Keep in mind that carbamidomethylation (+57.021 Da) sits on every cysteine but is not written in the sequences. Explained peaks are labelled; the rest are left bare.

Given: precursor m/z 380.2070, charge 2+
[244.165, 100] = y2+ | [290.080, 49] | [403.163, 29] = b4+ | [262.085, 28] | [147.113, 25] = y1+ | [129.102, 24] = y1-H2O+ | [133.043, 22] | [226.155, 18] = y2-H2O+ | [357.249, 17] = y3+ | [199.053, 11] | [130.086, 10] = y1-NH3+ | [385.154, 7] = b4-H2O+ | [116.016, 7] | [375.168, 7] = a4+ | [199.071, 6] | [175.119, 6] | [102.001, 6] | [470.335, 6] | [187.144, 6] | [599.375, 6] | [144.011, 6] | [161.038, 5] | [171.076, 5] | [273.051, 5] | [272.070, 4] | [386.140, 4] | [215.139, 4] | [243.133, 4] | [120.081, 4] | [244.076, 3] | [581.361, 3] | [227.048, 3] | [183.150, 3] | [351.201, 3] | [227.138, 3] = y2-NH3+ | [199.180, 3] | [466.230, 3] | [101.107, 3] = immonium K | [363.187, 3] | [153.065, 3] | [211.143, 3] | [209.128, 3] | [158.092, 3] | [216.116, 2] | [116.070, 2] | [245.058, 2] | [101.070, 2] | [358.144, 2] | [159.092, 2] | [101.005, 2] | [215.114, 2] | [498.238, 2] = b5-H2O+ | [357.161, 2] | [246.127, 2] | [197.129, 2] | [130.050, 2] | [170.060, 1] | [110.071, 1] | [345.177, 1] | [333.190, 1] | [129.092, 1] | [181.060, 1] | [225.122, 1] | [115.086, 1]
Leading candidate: M(+15.99)PGTLPK
Estimated probability: 0.75
Other possibilities: M(+15.99)SPALPK 0.05; something unlisted 0.20
Observed mass: 758.399 Da

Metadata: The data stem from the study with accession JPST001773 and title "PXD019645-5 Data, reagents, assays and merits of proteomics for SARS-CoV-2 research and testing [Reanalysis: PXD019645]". Protein cleavage by trypsin. Instrument of acquisition: Orbitrap Fusion Lumos.